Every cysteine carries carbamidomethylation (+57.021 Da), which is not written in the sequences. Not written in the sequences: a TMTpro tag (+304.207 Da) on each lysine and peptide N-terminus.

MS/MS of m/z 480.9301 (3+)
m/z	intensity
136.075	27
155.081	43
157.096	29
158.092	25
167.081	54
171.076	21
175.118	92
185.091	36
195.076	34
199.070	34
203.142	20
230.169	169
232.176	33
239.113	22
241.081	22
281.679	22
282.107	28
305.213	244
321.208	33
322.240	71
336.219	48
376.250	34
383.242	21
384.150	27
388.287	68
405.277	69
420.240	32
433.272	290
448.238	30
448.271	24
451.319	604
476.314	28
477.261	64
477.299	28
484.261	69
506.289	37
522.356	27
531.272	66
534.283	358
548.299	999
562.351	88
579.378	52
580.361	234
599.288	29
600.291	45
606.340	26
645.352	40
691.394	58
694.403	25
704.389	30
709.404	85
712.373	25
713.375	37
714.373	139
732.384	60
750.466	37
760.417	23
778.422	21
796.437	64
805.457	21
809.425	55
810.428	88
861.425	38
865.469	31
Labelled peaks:
y1+	451.319
y2+	580.361
y3+	709.404
y4+	796.437
b1+	433.272
b2+	548.299
b3+	645.352
b4+	732.384
b5+	861.425
y2-H2O+	562.351
y2-H2O++	281.679
y3-H2O+	691.394
y4-H2O+	778.422
b2-NH3+	531.272
b4-H2O+	714.373
a1+	405.277
a4+	704.389
internal-PS-CO	157.096
internal-PS-H2O	167.081
internal-PS	185.091
tag ion	305.213
Best candidate: QDPSEEK
Estimated confidence: 0.99
Competing matches: none
Elemental formula: C49[13C]14H103N11[15N]4O22
Monoisotopic mass: 1439.7753 Da
Precursor error: -4.7 ppm
Explained intensity: 61%
Cleavages seen: 6 of 6
Protein match: Calsyntenin-1 (CLSTN1, O94985)
Residues: 433-439
Species: Homo sapiens
Residues whose order the peaks leave open: none

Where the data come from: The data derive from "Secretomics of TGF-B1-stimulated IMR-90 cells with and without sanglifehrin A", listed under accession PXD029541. The sample material stems from Homo sapiens. Sample details: strain: IMR-90; material: lung fibroblast culture supernatant (secretome); method: TMT multiplexed, Orbitrap Fusion Lumos; extract: tryptic peptides. Enzymatic digestion was performed using trypsin.